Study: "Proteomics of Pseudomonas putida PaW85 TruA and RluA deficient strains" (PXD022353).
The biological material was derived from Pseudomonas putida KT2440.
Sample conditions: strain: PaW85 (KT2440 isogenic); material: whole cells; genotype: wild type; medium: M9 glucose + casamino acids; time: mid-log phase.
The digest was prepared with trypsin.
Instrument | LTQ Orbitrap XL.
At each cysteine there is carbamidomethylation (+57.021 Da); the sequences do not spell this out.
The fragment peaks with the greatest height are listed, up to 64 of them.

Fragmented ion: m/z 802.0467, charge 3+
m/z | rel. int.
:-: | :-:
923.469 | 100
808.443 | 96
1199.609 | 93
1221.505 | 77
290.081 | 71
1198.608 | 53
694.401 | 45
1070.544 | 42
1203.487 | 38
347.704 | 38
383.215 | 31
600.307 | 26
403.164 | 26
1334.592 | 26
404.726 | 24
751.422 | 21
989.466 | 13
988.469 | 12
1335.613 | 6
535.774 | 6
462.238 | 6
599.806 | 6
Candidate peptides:
1) EGFETEHYIDIFDGGPTLHAR (90%)
Elemental formula: C108H154N28O35
Monoisotopic mass: 2403.1131 Da
Error: +2.1 ppm
From protein: Arginine N-succinyltransferase, subunit alpha (astA-II, Q88EI2)
Protein's organism: Pseudomonas putida
Fragment matches:
  383.215 y3 +HAR
  694.401 y6 +PTL
  347.704 y6²⁺
  751.422 y7 +G
  808.443 y8 +G
  404.726 y8²⁺
  923.469 y9 +D
  462.238 y9²⁺
  1070.544 y10 +F
  535.774 y10²⁺
  1221.505 b10
  1334.592 b11 +I
  1203.487 b10-H2O